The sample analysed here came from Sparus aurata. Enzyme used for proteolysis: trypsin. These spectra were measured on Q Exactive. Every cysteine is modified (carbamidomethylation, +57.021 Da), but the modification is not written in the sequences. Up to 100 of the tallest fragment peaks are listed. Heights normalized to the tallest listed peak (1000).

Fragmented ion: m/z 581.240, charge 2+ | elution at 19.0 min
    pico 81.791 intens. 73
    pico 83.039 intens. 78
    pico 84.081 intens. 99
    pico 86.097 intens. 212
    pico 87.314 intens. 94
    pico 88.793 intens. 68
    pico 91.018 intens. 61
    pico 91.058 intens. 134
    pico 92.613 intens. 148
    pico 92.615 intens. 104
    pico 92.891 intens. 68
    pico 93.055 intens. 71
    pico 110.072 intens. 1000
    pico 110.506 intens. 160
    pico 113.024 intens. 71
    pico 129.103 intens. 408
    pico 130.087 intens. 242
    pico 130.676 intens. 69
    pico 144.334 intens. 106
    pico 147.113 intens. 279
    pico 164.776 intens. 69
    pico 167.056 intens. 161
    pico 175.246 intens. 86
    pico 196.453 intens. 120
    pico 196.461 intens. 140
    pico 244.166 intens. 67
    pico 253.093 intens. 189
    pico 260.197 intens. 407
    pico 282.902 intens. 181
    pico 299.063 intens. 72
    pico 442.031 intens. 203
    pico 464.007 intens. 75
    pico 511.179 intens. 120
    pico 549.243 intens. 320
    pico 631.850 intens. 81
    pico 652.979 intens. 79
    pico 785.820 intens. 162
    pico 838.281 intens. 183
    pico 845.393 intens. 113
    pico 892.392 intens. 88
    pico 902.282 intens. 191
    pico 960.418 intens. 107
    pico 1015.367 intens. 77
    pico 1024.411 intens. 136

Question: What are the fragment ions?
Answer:
147.113	y1
260.197	y2
1024.411	y8
253.093	b2
511.179	b4
902.282	b7
1015.367	b8
129.103	y1-H2O
130.087	y1-NH3
845.393	y7-CH4SO
960.418	y8-CH4SO
838.281	b7-CH4SO
549.243	prec-CH4SO++
84.081	imm. K-NH3
86.097	imm. L/I
110.072	imm. H

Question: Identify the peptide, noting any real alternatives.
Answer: HDEEM(+15.99)EDLK (secure, 99%)

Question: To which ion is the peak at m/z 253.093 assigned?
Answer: It is b2 at m/z 253.093: the first 2 residues (HD), charge 1+.

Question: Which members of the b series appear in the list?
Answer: b2, b4, b7 and b8.

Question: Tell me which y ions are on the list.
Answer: y1, y2 and y8.